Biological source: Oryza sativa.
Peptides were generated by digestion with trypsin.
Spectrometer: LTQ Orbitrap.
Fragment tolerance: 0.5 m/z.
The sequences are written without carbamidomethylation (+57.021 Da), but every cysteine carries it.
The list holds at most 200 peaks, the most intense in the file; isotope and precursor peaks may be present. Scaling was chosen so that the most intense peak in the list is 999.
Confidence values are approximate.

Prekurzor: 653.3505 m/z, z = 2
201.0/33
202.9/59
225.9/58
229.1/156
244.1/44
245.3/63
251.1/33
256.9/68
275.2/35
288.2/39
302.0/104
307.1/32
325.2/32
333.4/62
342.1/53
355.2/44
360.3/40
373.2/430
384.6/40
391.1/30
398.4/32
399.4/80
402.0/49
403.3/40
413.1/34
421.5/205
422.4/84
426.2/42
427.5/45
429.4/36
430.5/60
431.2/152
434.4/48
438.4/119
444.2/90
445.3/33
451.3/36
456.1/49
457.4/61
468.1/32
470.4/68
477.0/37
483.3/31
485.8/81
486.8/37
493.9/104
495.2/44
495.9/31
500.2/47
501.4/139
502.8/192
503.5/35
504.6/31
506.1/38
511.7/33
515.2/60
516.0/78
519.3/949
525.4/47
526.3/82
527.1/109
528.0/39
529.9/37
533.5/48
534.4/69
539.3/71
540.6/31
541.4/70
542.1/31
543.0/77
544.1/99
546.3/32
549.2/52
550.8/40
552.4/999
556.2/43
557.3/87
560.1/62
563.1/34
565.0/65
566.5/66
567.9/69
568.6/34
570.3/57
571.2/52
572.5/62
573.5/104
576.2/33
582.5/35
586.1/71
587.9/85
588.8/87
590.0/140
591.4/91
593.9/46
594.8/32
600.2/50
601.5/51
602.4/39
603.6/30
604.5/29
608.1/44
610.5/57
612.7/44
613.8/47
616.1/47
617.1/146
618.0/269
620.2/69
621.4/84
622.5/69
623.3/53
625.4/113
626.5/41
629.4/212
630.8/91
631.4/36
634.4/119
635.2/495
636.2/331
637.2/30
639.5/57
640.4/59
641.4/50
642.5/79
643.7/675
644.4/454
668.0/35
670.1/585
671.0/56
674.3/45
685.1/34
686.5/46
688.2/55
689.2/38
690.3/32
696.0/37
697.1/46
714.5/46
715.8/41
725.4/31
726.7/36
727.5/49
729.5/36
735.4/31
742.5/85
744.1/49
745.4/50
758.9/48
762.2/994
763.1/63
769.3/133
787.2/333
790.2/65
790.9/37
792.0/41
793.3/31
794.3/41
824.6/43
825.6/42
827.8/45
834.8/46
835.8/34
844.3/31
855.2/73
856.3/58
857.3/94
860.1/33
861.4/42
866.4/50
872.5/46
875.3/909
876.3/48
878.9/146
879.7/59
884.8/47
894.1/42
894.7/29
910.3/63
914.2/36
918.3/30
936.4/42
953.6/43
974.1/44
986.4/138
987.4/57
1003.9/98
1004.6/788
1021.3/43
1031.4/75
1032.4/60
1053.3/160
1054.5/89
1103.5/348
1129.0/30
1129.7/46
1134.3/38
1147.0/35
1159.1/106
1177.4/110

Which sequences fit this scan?
1. AMVELDGAPFKK	0.99

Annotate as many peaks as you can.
[(519.3, "y4"), (590.0, "y5"), (762.2, "y7"), (875.3, "y8"), (438.4, "y8^2"), (1004.6, "y9"), (502.8, "y9^2"), (1103.5, "y10"), (552.4, "y10^2"), (618.0, "y11^2"), (202.9, "b2"), (302.0, "b3"), (431.2, "b4"), (544.1, "b5"), (787.2, "b8"), (1031.4, "b10"), (857.3, "y8-H2O"), (986.4, "y9-H2O"), (526.3, "b5-H2O"), (769.3, "b8-H2O"), (763.1, "y7 13C"), (876.3, "y8 13C"), (1032.4, "b10 13C")]

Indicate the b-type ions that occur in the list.
b2, b3, b4, b5, b8 and b10.

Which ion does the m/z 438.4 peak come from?
The signal at m/z 438.4 is annotated y8^2: the last 8 residues (LDGAPFKK), charge 2+.

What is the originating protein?
Pyrophosphate--fructose 6-phosphate 1-phosphotransferase subunit beta (PFP-BETA, A3BA88), residues 514 to 525 (not unique: other genes encoding it, 1).

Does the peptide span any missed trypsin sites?
Yes, 1: after K11.